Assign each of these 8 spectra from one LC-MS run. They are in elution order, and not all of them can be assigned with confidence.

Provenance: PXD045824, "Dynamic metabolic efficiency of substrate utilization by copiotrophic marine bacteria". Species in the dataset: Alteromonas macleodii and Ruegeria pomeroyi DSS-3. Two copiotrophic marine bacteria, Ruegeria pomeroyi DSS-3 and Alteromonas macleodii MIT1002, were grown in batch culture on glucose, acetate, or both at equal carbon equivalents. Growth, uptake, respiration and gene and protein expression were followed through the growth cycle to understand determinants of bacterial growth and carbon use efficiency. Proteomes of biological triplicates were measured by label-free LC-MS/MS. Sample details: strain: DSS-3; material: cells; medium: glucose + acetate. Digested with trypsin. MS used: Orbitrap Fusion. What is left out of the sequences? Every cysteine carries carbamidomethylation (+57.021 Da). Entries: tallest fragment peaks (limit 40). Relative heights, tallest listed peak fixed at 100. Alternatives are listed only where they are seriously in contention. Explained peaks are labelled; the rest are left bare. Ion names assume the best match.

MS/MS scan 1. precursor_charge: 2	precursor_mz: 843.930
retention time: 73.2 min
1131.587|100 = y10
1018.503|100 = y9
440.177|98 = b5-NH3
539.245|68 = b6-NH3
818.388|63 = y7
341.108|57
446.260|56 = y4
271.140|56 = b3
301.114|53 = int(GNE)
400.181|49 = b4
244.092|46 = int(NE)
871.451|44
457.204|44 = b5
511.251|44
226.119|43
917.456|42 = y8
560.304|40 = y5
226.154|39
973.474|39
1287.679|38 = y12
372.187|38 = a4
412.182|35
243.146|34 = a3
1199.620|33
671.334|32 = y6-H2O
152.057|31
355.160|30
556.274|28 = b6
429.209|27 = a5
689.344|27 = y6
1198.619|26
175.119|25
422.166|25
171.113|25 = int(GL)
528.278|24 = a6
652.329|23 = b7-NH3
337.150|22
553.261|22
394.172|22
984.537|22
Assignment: VGNEGVITVEENKGLE
Confidence: very strong, 99%
Alternative assignments: n/a
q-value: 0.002; Source protein: Chaperonin GroEL (groEL, Q5LV15); Taxon: Ruegeria pomeroyi

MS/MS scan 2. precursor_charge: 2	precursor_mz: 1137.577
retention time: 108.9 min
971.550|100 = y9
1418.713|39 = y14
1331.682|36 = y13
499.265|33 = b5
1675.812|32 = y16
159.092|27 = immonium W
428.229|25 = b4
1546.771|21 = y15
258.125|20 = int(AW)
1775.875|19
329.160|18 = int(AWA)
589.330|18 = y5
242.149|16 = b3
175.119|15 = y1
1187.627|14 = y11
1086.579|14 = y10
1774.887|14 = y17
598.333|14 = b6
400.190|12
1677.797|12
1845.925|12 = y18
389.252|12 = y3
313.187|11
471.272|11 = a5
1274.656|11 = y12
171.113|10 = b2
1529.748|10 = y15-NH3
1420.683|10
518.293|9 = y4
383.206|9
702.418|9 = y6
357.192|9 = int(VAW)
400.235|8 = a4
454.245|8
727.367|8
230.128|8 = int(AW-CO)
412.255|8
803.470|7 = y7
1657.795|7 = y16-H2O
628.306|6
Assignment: AVAWAVEQSGSTDPATLAETLR selected as M+1
Confidence: very strong, 99%
Alternative assignments: n/a
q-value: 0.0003; Source protein: Branched-chain amino acid ABC transporter, periplasmic branched-chain amino acid binding protein (SPO1830, Q5LSD8); Taxon: Ruegeria pomeroyi

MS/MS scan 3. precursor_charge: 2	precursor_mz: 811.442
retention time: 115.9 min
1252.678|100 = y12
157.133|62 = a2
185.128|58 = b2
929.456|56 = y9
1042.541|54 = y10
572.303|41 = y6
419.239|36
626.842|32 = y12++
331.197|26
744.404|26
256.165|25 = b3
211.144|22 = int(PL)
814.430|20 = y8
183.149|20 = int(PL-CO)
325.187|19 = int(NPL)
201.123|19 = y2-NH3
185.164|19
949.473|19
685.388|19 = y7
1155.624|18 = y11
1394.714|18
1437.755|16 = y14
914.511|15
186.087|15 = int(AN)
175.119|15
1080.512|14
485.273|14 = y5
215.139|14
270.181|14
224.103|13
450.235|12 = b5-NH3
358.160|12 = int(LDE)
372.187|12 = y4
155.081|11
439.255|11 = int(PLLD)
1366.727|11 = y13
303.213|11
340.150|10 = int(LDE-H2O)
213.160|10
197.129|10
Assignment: AIANPLLDEISLN[-17.0265]GAK
Confidence: moderate, 65%
Alternative assignments: n/a

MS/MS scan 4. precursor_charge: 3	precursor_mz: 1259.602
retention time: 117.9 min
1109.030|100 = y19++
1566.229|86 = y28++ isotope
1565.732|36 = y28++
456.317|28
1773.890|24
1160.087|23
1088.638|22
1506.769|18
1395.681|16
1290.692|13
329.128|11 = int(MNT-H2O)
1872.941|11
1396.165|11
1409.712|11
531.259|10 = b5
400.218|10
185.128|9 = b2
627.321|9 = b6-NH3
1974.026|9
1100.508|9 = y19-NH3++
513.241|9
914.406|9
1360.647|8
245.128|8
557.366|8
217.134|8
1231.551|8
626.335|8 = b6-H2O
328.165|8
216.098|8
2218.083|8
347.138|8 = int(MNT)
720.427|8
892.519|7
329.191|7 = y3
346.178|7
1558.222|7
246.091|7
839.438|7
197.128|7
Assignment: ALMNTLPEDATVVSDPGTSCPYFSAYYQLPRPGR selected as M+3
Confidence: weak, 60%
Alternative assignments: n/a

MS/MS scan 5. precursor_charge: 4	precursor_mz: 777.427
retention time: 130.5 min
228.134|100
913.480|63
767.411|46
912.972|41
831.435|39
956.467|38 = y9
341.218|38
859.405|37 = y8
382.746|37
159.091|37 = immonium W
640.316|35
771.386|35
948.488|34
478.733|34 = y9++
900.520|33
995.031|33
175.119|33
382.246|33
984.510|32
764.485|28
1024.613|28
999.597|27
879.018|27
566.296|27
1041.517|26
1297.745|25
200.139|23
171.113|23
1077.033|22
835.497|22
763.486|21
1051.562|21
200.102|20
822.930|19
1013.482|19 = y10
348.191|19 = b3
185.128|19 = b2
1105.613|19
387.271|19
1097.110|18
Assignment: IAYVAELLPVDRPLIWQIGPPQGCAAQK selected as M+3
Confidence: weak, 60%
Alternative assignments: n/a

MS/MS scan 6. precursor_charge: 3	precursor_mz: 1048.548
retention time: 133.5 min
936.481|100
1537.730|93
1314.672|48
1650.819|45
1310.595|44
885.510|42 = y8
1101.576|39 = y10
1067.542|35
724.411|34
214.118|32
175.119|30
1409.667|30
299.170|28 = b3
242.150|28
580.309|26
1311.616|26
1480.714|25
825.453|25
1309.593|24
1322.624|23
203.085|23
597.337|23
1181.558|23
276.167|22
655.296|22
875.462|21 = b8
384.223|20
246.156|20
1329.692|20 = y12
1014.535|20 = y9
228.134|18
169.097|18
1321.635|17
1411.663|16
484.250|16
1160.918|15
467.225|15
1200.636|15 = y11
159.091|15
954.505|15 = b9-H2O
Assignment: QAVIATQYPGATAEQVALEVSEPLESAIQK selected as M+2
Confidence: weak, 55%
Alternative assignments: n/a

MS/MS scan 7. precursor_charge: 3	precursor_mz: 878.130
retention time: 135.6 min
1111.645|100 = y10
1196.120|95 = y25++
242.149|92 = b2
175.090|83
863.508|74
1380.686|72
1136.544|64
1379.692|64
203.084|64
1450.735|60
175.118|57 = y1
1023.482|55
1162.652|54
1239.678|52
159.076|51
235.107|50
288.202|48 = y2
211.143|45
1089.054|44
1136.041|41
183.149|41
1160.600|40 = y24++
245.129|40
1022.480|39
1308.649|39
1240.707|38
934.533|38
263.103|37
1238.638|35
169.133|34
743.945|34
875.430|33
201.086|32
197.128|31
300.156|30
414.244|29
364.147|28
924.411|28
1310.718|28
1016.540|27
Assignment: IQASSDAAAALGMLAGAPVELNVTALR with a sodium ion in place of a proton (+21.982 Da) (unlocalised)
Confidence: very weak, 35%
Alternative assignments: n/a

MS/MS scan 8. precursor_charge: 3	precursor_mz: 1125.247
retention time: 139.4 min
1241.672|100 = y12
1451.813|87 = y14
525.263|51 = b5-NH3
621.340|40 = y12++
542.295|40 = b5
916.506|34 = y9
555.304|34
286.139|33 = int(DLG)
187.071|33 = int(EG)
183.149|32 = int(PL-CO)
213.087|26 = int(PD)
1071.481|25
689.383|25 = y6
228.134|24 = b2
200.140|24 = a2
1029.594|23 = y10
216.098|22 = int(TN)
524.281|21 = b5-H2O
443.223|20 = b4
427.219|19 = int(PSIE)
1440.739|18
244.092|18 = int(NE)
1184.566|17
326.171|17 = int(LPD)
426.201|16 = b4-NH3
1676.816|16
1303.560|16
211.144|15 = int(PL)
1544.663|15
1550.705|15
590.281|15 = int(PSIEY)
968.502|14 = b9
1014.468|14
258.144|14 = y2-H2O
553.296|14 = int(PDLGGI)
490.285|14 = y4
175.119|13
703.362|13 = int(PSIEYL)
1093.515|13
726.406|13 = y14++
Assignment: QVTNVPSIEYLFNEEGTPLPDLGGIQATLEK selected as M+1
Confidence: strong, 85%
Alternative assignments: n/a
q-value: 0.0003; Source protein: Peptide O-xylosyltransferase (SPO3319, Q5LN93); Taxon: Ruegeria pomeroyi